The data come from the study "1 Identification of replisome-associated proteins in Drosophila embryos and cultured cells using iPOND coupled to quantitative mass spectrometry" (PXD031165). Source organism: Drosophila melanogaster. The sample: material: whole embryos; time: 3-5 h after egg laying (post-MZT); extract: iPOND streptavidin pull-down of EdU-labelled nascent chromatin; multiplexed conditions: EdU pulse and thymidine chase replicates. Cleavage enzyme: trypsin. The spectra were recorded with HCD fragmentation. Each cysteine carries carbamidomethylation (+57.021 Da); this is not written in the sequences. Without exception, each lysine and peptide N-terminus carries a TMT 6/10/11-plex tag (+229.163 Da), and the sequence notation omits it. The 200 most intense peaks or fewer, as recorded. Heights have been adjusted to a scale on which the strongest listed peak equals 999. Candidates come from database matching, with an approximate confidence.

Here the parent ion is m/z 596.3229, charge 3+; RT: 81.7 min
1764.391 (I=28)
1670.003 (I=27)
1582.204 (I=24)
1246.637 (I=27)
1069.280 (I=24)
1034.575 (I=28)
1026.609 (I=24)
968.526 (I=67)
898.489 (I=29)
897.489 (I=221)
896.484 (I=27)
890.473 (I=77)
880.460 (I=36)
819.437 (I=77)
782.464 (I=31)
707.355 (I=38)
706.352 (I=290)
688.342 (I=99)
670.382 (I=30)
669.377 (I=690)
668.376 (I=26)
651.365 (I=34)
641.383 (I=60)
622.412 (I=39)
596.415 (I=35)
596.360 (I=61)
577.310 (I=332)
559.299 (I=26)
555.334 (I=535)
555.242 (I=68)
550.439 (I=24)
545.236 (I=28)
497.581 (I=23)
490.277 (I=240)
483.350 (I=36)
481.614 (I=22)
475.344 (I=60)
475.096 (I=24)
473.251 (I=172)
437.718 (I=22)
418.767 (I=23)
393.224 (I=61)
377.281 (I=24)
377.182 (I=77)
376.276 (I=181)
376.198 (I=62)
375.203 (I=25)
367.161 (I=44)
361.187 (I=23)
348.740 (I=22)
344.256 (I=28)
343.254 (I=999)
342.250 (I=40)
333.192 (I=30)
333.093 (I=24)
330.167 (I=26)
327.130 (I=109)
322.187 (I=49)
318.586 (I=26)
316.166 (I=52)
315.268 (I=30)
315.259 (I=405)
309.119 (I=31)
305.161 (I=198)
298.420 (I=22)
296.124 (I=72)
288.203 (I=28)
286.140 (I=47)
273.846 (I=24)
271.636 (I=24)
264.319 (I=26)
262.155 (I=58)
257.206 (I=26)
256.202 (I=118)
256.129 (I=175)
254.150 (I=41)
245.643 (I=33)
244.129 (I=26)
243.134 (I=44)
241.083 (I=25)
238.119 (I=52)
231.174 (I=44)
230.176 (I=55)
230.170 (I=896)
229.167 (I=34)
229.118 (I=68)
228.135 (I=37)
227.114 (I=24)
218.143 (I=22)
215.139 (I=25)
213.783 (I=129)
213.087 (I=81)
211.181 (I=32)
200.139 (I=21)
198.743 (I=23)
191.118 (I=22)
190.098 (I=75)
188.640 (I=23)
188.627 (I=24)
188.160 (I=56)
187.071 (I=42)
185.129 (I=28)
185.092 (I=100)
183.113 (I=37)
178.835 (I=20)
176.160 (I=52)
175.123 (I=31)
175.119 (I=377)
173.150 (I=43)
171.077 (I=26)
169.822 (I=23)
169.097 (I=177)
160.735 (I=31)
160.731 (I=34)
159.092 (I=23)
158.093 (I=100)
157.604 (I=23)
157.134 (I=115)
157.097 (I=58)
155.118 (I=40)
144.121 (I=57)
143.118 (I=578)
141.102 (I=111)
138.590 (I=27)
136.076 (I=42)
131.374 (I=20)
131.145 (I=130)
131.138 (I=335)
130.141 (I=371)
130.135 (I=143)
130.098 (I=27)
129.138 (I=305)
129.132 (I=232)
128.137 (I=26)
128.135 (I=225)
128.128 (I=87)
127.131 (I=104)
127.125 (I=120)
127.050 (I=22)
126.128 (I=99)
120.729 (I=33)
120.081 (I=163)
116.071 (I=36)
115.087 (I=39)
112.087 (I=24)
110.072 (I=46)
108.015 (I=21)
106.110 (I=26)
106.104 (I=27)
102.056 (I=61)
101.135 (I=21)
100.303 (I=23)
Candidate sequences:
1. IPDNLDAIESPAFR: almost certain
Formula: C77[13C]4H128N19[15N]O25; Calculated mass: 1785.9464 Da; Precursor mass error: +0.3 ppm; Share of listed intensity explained: 73%; Cleavages seen: 12 of 13; Species: Drosophila melanogaster; Observed mass: 1785.947 Da; Order not shown by the fragments: P2-D3
Ion assignments:
  175.12 y1+
  322.19 y2+
  393.22 y3+
  490.28 y4+
  245.64 y4++
  577.31 y5+
  706.35 y6+
  819.44 y7+
  890.47 y8+
  343.25 b1+
  555.33 b3+
  669.38 b4+
  782.46 b5+
  897.49 b6+
  968.53 b7+
  158.09 y1-NH3+
  305.16 y2-NH3+
  376.20 y3-NH3+
  473.25 y4-NH3+
  559.30 y5-H2O+
  688.34 y6-H2O+
  651.37 b4-H2O+
  880.46 b6-NH3+
  315.26 a1+
  641.38 a4+
  141.10 int. PA-CO
  157.10 int. SP-CO
  157.13 int. AI-CO
  169.10 int. PA
  185.09 int. SP
  185.13 int. AI
  187.07 int. DA
  200.14 int. NL-CO
  213.09 int. PD
  215.14 int. IE-CO
  228.14 int. NL
  229.12 int. LD
  238.12 int. SPA-H2O
  243.13 int. IE
  256.13 int. SPA
  316.17 int. PAF
  327.13 int. PDN
  330.17 int. IES
  555.24 int. PDNLD
  102.06 E immonium
  112.09 R-NH3 immonium
  120.08 F immonium
  230.17 whole tag
  126.13 tag reporter
  127.13 tag reporter
  127.13 tag reporter
  128.13 tag reporter
  128.14 tag reporter
  128.14 tag reporter
  129.13 tag reporter
  129.14 tag reporter
  130.14 tag reporter
  130.14 tag reporter
  131.14 tag reporter
  131.15 tag reporter
  231.17 whole tag isotope
  344.26 b1+ isotope
  670.38 b4+ isotope
  707.36 y6+ isotope
  898.49 b6+ isotope